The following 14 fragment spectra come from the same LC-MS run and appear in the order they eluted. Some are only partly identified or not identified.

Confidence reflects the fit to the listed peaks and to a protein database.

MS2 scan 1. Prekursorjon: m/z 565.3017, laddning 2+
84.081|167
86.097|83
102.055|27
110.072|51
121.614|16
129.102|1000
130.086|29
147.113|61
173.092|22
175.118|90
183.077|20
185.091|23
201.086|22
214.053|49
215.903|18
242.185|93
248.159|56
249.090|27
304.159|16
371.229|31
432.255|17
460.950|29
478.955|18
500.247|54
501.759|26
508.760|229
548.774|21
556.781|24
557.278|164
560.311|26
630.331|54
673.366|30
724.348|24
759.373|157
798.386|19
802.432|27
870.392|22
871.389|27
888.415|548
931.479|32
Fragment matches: y1 175.118, y5 630.331, y6 759.373, y7 888.415, y8^2 508.760, b2 242.185, b3 371.229, y7-NH3 871.389, y8-NH3^2 500.247, precursor-NH3^2 556.781, Imm-K-NH3 84.081, Imm-L/I 86.097, Imm-E 102.055
Peptide matches:
* LKEENNNLR (98%)
Matched intensity: 46%
Source protein: FYVE-type domain-containing protein (A0A7M7J0T8)
Residues: 142-150
Order taken from the database: N5-L8

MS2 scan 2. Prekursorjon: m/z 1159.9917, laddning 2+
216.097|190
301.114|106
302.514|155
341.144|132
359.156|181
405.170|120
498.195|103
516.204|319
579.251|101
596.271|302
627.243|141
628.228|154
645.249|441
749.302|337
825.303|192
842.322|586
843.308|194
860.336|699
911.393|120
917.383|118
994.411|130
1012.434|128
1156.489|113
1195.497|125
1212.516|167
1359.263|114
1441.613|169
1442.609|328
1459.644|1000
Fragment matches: y15 1459.644, b2 216.097, b5 516.204, b6 645.249, b8 860.336, b11 1156.489, y4-H2O 359.156, y10-H2O 917.383, y15-H2O 1441.613, y15-NH3 1442.609, b5-H2O 498.195, b6-H2O 627.243, b6-NH3 628.228, b8-H2O 842.322, b8-NH3 843.308, internal-QDG 301.114
Peptide matches:
* SQDGQESQPAQNNASNNTAEGTA (60%)

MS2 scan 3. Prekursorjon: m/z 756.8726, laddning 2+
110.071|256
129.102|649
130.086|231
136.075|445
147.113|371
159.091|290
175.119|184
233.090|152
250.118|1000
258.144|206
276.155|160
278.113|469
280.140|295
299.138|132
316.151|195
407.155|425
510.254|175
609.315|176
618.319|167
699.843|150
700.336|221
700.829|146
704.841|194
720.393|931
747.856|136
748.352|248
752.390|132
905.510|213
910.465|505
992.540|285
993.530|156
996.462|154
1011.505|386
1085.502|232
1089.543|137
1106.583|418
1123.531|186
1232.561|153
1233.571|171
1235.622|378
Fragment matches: y1 147.113, y2 276.155, y4 510.254, y6 720.393, y8 905.510, y9 992.540, y10 1106.583, y11 1235.622, y11^2 618.319, y12^2 699.843, b2 278.113, b3 407.155, y1-H2O 129.102, y1-NH3 130.086, y2-H2O 258.144, y11-H2O^2 609.315, a2 250.118, precursor-H2O^2 747.856, precursor-NH3^2 748.352, Imm-Y 136.075
Peptide matches:
* NYENSGKPLSFEK (99%)
Matched intensity: 63%
Source protein: TROVE domain-containing protein (100120795, A0A7M7G5R2)
Residues: 338-350
Order taken from the database: G6-K7, P8-L9, S10-F11

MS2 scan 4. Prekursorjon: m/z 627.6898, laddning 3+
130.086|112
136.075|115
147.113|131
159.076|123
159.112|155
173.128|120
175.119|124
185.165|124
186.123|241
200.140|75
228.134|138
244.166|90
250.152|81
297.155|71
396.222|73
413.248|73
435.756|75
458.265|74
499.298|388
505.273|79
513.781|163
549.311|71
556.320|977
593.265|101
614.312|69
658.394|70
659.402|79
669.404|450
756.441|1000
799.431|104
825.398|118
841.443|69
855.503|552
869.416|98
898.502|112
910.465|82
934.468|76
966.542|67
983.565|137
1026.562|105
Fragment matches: y1 175.119, y4 499.298, y4^2 250.152, y5 556.320, y6 669.404, y7 756.441, y8 855.503, y9 983.565, b2 186.123, b4 413.248, b7 799.431, b8 898.502, b9 1026.562, b9^2 513.781, y9-NH3 966.542, b4-NH3 396.222, b9-NH3^2 505.273, internal-VQ-CO 200.140, internal-VQ 228.134
Peptide matches:
* GKVQKEEVQVSLGPQVR (99%)
Matched intensity: 71%
Source protein: 40S ribosomal protein S14 (100118332, A0A7M7G7M3)
Residues: 6-22
Order taken from the database: G1-K2, V3-Q4, K5-E7, P14-V16

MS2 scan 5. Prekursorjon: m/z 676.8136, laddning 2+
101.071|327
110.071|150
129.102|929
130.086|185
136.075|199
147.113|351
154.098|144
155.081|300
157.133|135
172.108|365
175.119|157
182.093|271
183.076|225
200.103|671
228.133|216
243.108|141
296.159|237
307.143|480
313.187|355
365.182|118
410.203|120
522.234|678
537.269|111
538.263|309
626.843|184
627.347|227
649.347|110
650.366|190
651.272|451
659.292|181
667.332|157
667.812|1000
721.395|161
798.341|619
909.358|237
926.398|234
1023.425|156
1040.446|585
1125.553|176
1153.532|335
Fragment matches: y1 147.113, y2 307.143, y4 522.234, y5 651.272, y6 798.341, y7 926.398, y8 1040.446, y9 1153.532, b2 200.103, b3 313.187, y1-H2O 129.102, y1-NH3 130.086, y8-NH3 1023.425, b2-H2O 182.093, b2-NH3 183.076, b3-NH3 296.159, b4-NH3 410.203, b5-NH3 538.263, a1 101.071, a2 172.108, precursor-H2O^2 667.812, internal-LN 228.133, internal-NQ 243.108
Peptide matches:
* QALNQFESQC[Carbamidomethyl]K (90%)
Matched intensity: 76%
Order taken from the database: Q1-A2, S8-Q9

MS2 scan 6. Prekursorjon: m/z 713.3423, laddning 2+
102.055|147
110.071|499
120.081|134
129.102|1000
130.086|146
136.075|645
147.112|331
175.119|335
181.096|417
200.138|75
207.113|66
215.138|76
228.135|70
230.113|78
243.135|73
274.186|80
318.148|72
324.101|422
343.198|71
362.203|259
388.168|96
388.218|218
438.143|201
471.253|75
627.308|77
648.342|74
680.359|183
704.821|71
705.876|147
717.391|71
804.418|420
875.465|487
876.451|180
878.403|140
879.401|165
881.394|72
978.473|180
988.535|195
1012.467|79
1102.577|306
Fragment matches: y1 147.112, y3 362.203, y6 717.391, y7 804.418, y8 875.465, y9 988.535, y10 1102.577, b2 324.101, b3 438.143, y1-H2O 129.102, y1-NH3 130.086, precursor-NH3^2 704.821, internal-NL-CO 200.138, internal-IT 215.138, internal-NL 228.135, Imm-Y 136.075
Peptide matches:
* YC[Carbamidomethyl]NLASQNITNK (99%)
Matched intensity: 57%
Order taken from the database: Y1-C2, Q7-I9, T10-N11

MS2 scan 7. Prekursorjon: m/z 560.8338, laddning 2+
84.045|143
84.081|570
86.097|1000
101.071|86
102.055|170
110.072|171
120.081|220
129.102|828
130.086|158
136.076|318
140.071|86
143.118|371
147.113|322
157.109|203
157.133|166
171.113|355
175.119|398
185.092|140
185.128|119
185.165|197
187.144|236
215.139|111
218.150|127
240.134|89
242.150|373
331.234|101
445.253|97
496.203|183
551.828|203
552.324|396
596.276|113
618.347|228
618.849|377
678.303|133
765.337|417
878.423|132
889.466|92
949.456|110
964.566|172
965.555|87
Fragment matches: y1 147.113, y2 218.150, y3 331.234, y8 964.566, y1-H2O 129.102, y1-NH3 130.086, precursor-H2O^2 551.828, precursor-NH3^2 552.324, Imm-K-NH3 84.081, Imm-L/I 86.097, Imm-Y 136.076
Peptide matches:
* RNSRYLLAK (75%)

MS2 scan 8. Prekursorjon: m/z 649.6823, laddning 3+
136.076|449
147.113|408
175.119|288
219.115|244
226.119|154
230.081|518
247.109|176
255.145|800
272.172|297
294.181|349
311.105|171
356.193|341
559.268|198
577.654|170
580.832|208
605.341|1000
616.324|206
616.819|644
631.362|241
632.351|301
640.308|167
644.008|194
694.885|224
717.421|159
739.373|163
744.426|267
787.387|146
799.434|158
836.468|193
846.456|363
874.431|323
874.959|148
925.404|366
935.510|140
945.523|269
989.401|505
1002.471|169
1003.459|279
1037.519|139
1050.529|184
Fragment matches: y1 147.113, b9 874.431, a9 846.456, precursor-NH3^3 644.008
Peptide matches:
* AKSQGMALSLGDKINSAQK (60%)

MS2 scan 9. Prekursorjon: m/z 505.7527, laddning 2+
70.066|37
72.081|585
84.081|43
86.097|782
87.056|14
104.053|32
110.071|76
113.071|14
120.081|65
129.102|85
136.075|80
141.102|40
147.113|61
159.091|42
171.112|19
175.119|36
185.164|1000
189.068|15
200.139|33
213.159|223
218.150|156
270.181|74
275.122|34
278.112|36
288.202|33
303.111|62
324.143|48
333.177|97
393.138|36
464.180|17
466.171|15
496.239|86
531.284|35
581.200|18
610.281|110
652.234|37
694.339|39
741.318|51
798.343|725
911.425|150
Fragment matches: y1 147.113, y2 218.150, y3 333.177, y4 496.239, y5 610.281, y6 741.318, y7 798.343, y8 911.425, b2 213.159, b3 270.181, y1-H2O 129.102, y2-H2O 200.139, a2 185.164, internal-LG 171.112, internal-GM 189.068, internal-NY 278.112, internal-GMN 303.111, internal-NYD 393.138, internal-NYDA 464.180, Imm-V 72.081, Imm-K-NH3 84.081, Imm-L/I 86.097, Imm-N 87.056, Imm-M 104.053, Imm-Y 136.075
Peptide matches:
* VLGMNYDAK (99%)
Matched intensity: 89%
Source protein: Uncharacterized protein (A0A7M7TCF4)
Residues: 408-416
Order taken from the database: none

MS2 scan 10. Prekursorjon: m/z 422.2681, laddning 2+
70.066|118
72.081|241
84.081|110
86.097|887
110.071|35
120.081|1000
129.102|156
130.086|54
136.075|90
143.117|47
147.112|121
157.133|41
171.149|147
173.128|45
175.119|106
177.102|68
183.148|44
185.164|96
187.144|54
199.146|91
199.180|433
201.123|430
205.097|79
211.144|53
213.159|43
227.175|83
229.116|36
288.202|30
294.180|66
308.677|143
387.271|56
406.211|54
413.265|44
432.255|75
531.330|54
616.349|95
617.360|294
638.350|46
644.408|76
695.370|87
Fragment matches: y1 175.119, y2 288.202, y3 387.271, y5 617.360, b2 227.175, a2 199.180, precursor-H2O^2 413.265, Imm-V 72.081, Imm-L/I 86.097
Peptide matches:
* LITEVLR (95%)
Matched intensity: 37%
Order taken from the database: T3-E4

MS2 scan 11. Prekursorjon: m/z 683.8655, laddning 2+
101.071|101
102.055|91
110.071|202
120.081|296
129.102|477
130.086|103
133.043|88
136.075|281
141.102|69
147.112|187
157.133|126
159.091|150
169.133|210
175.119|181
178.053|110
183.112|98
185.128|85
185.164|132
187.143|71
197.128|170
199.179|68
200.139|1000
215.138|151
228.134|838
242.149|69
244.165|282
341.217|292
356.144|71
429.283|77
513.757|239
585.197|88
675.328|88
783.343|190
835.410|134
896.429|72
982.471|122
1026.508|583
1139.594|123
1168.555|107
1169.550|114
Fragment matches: y1 147.112, y2 244.165, y9 1026.508, y9^2 513.757, y10 1139.594, b2 228.134, b3 341.217, y1-H2O 129.102, y1-NH3 130.086, a2 200.139, internal-VP-CO 169.133, internal-VP 197.128, internal-PEE 356.144, Imm-E 102.055
Peptide matches:
* NILPEENDVVPK (90%)
Matched intensity: 59%
Source protein: Transportin-3 (100118891, A0A7M7G4E1)
Residues: 472-483
Order taken from the database: N1-I2, P4-V10

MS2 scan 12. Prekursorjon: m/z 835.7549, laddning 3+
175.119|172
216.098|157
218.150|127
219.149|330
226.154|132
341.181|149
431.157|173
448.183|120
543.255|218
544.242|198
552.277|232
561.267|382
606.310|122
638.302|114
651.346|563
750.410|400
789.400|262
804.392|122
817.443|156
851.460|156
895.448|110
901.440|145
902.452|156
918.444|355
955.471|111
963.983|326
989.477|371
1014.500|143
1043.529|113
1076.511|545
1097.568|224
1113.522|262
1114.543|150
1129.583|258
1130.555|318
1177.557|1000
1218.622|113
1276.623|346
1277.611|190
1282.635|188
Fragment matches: y2 218.150, y7 789.400, y8 918.444, y9 989.477, y10 1076.511, y11 1177.557, y12 1276.623, y18^2 963.983, b2 216.098, b10 1130.555, y18-NH3^2 955.471, b4-H2O 448.183, b5-H2O 561.267, b8-H2O 901.440, b10-NH3 1113.522, b11-H2O^2 606.310, internal-PK 226.154, internal-PKD 341.181, internal-PKDPN 552.277, internal-PKDPNV 651.346
Peptide matches:
* QSYSIPKDPNVVTSAEEEEAIAK (90%)
Matched intensity: 62%
Order taken from the database: Q1-S2, Y3-I5, P6-N10, E17-I21, A22-K23

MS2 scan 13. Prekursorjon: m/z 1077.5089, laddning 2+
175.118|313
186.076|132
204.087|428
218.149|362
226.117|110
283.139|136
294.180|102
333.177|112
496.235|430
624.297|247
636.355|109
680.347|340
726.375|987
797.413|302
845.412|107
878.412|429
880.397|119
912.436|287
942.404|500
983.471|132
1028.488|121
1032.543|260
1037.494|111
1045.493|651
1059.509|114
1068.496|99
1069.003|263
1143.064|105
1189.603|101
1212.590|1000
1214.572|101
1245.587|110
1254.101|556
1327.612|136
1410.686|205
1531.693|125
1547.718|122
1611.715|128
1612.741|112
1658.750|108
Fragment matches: y2 218.149, y3 333.177, y4 496.235, y5 624.297, y9 1028.488, y11 1212.590, y12 1327.612, y14 1611.715, b3 283.139, b6 680.347, b8 942.404, b15 1658.750, b8-CH4SO 878.412, precursor-CH4SO^2 1045.493, precursor-H2O^2 1068.496, precursor-NH3^2 1069.003
Peptide matches:
* GPQLFHM[Oxidation]DPSGTFVQYDAK (90%)
Matched intensity: 50%
Source protein: Proteasome subunit alpha type (100114609, A0A7M7QGY6)
Residues: 150-168
Order taken from the database: G1-Q3, L4-F5, P9-S10, G11-V14, A18-K19

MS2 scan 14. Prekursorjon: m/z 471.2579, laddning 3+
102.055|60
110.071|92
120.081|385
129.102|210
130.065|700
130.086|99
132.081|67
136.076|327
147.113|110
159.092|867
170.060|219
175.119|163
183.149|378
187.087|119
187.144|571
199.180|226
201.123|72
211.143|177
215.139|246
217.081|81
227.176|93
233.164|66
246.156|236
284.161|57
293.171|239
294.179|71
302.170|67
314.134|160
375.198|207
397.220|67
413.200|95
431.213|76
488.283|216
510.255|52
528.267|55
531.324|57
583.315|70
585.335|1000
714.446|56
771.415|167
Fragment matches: y1 175.119, y2 246.156, y3 375.198, y4 488.283, y5 585.335, y5^2 293.171, y6 771.415, b2 215.139, b3 302.170, b4 431.213, b5 528.267, b3-H2O 284.161, b4-H2O 413.200, b5-H2O 510.255, a2 187.144, internal-PI-CO 183.149, internal-LS 201.123, internal-PI 211.143, internal-SE 217.081, internal-SEP 314.134, internal-PIW 397.220, Imm-E 102.055, Imm-W 159.092
Peptide matches:
* TLSEPIWPIEAR (99%)
Matched intensity: 64%
Source protein: Beta-ureidopropionase (100114526, A0A7M7G229)
Residues: 266-277
Order taken from the database: T1-L2

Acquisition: Sample from Nasonia vitripennis. The sample was digested using trypsin. Acquisition instrument: Q Exactive HF.